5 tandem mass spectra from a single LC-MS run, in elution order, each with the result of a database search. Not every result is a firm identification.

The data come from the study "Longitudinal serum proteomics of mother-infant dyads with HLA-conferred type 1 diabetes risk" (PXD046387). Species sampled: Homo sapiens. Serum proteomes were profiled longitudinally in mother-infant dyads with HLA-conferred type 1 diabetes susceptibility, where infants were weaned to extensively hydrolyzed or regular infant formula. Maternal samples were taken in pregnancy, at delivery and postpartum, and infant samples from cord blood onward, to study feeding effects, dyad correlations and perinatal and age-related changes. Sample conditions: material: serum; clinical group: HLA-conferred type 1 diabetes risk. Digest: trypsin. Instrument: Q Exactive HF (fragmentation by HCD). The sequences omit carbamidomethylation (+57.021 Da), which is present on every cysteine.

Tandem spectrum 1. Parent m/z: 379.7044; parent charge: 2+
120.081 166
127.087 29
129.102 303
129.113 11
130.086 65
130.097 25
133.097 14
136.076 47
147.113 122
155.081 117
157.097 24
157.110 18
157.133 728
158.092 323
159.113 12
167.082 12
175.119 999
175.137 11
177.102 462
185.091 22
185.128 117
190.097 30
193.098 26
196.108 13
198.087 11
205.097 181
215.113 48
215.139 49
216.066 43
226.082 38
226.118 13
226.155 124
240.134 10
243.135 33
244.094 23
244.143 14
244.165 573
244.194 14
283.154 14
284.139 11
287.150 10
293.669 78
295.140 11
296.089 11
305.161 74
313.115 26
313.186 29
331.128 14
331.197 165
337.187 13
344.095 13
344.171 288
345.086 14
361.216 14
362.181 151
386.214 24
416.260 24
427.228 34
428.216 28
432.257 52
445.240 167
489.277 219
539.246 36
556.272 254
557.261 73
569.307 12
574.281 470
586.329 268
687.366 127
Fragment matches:
- 129.102: y1-H2O
- 130.086: y1-NH3
- 147.113: y1
- 157.133: a2
- 185.128: b2
- 226.155: y2-H2O
- 244.165: y2
- 313.186: y3-H2O
- 331.197: y3
- 427.228: y4-H2O
- 428.216: b4
- 445.240: y4
- 556.272: y5-H2O
- 557.261: y5-NH3
- 574.281: y5
- 687.366: y6
Matches:
1. ALENSPK	high
Backbone bonds with an ion: 6 of 6
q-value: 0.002
Organism: Homo sapiens

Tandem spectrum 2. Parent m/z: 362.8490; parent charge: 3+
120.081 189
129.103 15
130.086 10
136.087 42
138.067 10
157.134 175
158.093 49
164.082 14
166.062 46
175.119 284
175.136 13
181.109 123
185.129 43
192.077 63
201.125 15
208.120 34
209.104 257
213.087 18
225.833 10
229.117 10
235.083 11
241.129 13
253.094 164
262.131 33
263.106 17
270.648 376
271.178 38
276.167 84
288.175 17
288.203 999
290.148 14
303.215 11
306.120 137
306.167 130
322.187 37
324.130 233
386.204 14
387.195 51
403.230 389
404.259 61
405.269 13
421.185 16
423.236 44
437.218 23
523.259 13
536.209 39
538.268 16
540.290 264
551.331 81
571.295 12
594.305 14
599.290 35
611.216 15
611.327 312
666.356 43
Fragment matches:
- 120.081: Imm-F
- 129.103: y1-H2O
- 130.086: y1-NH3
- 181.109: a2
- 209.104: b2
- 276.167: y4²⁺
- 303.215: y2
- 306.120: b3-H2O
- 324.130: b3
- 404.259: y3
- 421.185: b4
- 536.209: b5
- 551.331: y4
- 666.356: y5
Matches:
1. HADPDFTRK	high
Backbone bonds with an ion: 6 of 8
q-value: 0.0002
Organism: Homo sapiens

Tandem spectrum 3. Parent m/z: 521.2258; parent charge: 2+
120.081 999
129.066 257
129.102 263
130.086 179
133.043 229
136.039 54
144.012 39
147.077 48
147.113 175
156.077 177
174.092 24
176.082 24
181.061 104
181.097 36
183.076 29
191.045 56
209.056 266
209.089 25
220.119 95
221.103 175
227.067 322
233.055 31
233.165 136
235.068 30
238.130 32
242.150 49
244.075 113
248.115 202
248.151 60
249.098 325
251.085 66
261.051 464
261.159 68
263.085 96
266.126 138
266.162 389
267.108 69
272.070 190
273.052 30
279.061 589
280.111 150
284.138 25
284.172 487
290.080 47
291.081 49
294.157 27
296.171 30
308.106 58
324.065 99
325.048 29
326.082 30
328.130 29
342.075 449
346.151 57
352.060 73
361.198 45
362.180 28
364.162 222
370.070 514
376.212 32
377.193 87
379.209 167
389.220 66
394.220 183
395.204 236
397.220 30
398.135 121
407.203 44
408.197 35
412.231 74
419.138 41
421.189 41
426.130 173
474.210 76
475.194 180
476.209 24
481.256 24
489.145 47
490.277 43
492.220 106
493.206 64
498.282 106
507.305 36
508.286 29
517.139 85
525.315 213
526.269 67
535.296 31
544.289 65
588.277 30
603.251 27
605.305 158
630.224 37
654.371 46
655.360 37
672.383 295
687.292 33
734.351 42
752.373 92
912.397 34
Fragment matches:
- 120.081: Imm-F
- 129.102: y1-H2O
- 130.086: y1-NH3
- 133.043: Imm-C(cam)
- 147.113: y1
- 233.165: a2
- 261.159: b2
- 346.151: y3-H2O
- 364.162: y3
- 421.189: b3
- 474.210: y4-H2O
- 475.194: y4-NH3
- 492.220: y4
- 603.251: y5-H2O
Matches:
1. FICEQCGK	medium

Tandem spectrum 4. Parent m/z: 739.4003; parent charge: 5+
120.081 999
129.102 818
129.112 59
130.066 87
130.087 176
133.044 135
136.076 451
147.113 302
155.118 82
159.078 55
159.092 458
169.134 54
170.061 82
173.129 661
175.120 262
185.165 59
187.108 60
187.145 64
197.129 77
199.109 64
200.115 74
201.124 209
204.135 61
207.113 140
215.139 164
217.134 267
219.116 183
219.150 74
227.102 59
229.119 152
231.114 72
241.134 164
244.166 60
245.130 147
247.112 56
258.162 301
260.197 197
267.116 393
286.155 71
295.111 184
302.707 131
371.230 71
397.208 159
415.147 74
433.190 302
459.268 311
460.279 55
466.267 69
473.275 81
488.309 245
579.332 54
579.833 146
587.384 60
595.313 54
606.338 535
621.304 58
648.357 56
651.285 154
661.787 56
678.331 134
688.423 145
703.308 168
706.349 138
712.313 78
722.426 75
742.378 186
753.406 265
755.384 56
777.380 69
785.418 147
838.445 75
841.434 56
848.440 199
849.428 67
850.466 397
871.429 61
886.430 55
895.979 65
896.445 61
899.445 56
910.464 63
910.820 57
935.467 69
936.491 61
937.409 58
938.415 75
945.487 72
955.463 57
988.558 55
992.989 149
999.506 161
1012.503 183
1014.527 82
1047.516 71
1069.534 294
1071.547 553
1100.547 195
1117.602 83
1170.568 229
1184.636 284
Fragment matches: -
Matches: no peptide assigned

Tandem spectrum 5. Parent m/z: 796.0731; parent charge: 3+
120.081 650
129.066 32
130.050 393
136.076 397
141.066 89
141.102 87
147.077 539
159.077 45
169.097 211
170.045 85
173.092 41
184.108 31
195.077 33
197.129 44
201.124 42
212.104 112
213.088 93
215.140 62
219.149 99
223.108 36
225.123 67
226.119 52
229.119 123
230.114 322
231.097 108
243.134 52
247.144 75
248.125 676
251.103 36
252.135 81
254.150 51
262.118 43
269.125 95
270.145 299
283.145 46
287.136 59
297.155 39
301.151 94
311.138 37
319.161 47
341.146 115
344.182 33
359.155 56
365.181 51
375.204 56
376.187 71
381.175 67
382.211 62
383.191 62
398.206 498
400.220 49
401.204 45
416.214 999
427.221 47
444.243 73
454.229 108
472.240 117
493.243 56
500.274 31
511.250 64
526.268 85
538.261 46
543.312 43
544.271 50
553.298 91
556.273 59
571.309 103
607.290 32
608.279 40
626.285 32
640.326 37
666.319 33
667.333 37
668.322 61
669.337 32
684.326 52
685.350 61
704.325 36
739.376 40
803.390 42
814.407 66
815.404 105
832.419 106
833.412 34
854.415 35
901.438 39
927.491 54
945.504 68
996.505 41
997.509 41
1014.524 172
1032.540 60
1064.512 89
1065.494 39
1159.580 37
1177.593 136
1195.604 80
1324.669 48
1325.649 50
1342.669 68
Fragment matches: -
Matches: unidentified